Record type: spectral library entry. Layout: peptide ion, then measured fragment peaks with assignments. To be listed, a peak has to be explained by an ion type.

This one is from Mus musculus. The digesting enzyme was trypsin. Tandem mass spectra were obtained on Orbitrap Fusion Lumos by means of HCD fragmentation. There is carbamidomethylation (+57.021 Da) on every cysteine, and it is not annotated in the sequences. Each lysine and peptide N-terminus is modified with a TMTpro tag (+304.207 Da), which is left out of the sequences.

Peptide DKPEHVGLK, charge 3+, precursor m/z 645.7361
1314.776 = 11.22 b6
1083.648 = 28.68 y7
857.549 = 19.65 y5
758.481 = 27.54 y8++
720.496 = 47.16 y4
686.397 = 16.98 b7++
657.884 = 13.99 b6++
621.426 = 78.79 y3
608.353 = 74.51 b5++
564.404 = 16.00 y2
539.824 = 33.62 b4++
451.320 = 100.00 y1
426.776 = 17.60 b2++
420.243 = 50.21 b1
305.214 = 47.98 tag ion
110.071 = 18.96 imm H
Conf.: 0.99

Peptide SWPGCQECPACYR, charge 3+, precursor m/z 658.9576
1300.489 = 6.37 y10
1243.467 = 4.59 y9
1149.531 = 5.22 b7
1083.436 = 18.49 y8
1066.410 = 13.89 y8-NH3
1020.494 = 3.51 b6
955.377 = 33.50 y7
937.367 = 6.07 y7-H2O
892.432 = 13.61 b5
864.439 = 6.93 a5
826.335 = 56.25 y6
809.309 = 5.47 y6-NH3
732.401 = 38.35 b4
666.304 = 94.68 y5
649.277 = 9.37 y5-NH3
578.326 = 100.00 b2
572.214 = 7.77 PGCQE internal
569.250 = 13.77 y4
560.316 = 19.53 b2-H2O
550.331 = 25.90 a2
533.217 = 3.44 y8-H2O++
498.214 = 11.80 y3
481.186 = 5.96 y3-NH3
443.171 = 10.60 PGCQ internal
418.139 = 5.63 CQE internal
413.671 = 3.28 y6++
392.247 = 46.70 b1
364.251 = 3.20 a1
338.184 = 7.86 y2
333.655 = 11.43 y5++
329.128 = 11.70 CPA internal
321.156 = 3.18 y2-NH3
315.112 = 8.70 PGC internal
305.214 = 5.83 tag ion
289.097 = 9.22 CQ internal
258.109 = 6.83 QE internal
240.098 = 3.30 QE-H2O internal
175.119 = 13.39 y1
155.082 = 6.65 PG internal
101.071 = 4.49 imm Q
Conf.: 0.99

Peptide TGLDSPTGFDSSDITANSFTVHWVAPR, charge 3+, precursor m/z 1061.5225
1485.768 = 28.01 y13
1384.704 = 21.62 y12
1313.676 = 32.79 y11
1295.651 = 25.74 b10
1055.517 = 17.89 precursor-H2O+++
1033.548 = 30.50 b8
976.531 = 22.42 b7
965.532 = 24.37 y8
864.492 = 26.44 y7
778.426 = 100.00 b5
765.415 = 46.55 y6
691.397 = 94.50 b4
628.358 = 60.09 y5
576.368 = 37.05 b3
442.276 = 28.84 y4
406.263 = 23.89 b1
343.209 = 37.60 y3
272.172 = 25.41 y2
215.138 = 13.06 IT internal
203.067 = 14.64 DS internal
175.119 = 14.99 y1
120.081 = 21.64 imm F
110.071 = 19.47 imm H
Conf.: 0.90

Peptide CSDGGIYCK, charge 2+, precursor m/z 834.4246
1203.596 = 10.55 y8
1057.498 = 47.35 b7
1029.499 = 9.74 a7
1001.543 = 61.96 y6
894.429 = 56.02 b6
866.438 = 39.02 a6
781.348 = 66.31 b5
774.412 = 67.37 y3
724.327 = 19.44 b4
706.307 = 9.55 b4-H2O
667.305 = 100.00 b3
611.352 = 64.19 y2
552.276 = 10.07 b2
524.282 = 10.84 a2
465.246 = 43.79 b1
451.319 = 33.18 y1
437.251 = 16.26 a1
305.215 = 38.49 tag ion
Conf.: 0.99